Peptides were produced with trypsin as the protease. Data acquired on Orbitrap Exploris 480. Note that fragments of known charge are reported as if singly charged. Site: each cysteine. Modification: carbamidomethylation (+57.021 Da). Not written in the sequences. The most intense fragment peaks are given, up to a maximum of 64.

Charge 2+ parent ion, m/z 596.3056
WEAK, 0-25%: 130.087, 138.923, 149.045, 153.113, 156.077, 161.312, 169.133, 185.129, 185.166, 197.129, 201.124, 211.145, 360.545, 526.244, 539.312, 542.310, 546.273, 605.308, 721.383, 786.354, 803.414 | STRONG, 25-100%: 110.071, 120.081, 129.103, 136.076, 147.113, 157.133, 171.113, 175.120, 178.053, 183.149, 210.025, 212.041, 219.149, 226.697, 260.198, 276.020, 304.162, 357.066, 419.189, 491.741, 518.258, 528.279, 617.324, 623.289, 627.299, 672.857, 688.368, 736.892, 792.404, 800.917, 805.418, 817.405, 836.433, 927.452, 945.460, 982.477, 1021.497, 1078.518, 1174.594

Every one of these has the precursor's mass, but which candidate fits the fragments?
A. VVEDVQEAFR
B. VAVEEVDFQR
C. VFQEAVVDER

C, VFQEAVVDER.

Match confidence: 99%
Annotated peaks:
| m/z | ion |
|---|---|
| 120.081 | immonium F |
| 688.368 | y(6) |
| 817.405 | y(7) |
| 945.460 | y(8) |
| 219.149 | a(2) |
| 927.452 | y(8)-H2O |
| 175.120 | y(1) |
| 304.162 | y(2) |
| 617.324 | y(5) |
| 518.258 | y(4) |
| 419.189 | y(3) |